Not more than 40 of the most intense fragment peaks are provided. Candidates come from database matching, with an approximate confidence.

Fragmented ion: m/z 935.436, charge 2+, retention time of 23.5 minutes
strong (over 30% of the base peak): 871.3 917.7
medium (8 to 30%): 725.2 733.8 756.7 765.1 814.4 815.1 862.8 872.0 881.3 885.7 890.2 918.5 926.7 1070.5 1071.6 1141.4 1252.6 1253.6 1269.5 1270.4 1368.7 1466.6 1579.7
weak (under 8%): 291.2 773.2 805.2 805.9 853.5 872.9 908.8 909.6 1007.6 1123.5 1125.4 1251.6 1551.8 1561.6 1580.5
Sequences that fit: not identified

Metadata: Sample species: Trypanosoma brucei. The peptides result from digestion with trypsin. Note that the data were acquired on LTQ Orbitrap with CID fragmentation. Expect fragment mass errors of up to 0.5 m/z.